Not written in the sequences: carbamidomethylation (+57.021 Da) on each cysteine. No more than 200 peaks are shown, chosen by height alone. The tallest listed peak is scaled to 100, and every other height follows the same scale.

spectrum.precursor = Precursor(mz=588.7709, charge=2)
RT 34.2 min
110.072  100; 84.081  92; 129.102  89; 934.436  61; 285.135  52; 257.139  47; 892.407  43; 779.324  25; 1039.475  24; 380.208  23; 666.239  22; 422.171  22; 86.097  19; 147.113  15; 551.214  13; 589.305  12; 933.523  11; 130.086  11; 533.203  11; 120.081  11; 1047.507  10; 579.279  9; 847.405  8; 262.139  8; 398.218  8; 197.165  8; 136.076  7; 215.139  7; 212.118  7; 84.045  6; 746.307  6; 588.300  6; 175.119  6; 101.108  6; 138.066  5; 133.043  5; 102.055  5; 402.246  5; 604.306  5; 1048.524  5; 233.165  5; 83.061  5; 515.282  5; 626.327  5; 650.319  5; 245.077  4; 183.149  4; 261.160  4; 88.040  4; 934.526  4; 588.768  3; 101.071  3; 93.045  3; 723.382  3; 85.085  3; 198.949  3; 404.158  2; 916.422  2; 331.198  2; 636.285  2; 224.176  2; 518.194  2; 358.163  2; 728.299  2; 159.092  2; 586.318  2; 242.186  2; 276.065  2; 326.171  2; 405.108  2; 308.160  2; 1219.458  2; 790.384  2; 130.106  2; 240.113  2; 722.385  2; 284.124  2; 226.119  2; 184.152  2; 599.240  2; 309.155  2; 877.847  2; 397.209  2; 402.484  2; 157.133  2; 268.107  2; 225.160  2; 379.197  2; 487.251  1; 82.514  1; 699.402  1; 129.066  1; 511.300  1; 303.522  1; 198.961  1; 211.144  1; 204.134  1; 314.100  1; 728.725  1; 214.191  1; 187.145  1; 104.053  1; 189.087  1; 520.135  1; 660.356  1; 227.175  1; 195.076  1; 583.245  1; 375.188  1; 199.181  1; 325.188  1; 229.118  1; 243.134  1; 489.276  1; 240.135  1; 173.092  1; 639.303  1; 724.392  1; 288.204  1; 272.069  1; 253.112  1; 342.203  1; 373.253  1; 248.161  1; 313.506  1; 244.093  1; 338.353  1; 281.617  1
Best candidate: HFIIDECDK
Certainty: near certain
Elemental formula: C51H77N13O17S | Calculated mass: 1175.5281 Da | Precursor error: -0.7 ppm | Share of listed intensity explained: 70% | Bond coverage: 8 of 8 | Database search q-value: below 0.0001
Peak assignments: 110.072 H immonium, 84.081 K-NH3 immonium, 129.102 y1-H2O, 285.135 b2, 257.139 a2, 892.407 y7, 779.324 y6, 1039.475 y8, 380.208 b3-H2O, 666.239 y5, 422.171 y3, 86.097 L/I immonium, 147.113 y1, 551.214 y4, 130.086 y1-NH3, 533.203 y4-H2O, 120.081 F immonium, 262.139 y2, 398.218 b3, 84.045 E-H2O immonium, 101.108 K immonium, 133.043 C(cam) immonium, 102.055 E immonium, 233.165 internal FI-CO, 626.327 b5, 245.077 internal DE, 261.160 internal FI, 88.040 D immonium, 588.768 p++, 85.085 K-NH3 immonium isotope, 404.158 y3-H2O, 518.194 internal IDEC, 358.163 internal IDE, 276.065 internal CD, 405.108 internal DEC, 130.106 y1-H2O isotope, 511.300 b4, 520.135 internal DECD, 227.175 internal II, 199.181 internal II-CO, 229.118 internal ID, 342.203 internal IID

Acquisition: The biological material was derived from Schistosoma mansoni. Conditions of this sample: material: esophageal fragment; time: adult, 45 days after mouse infection. The digest was prepared with trypsin.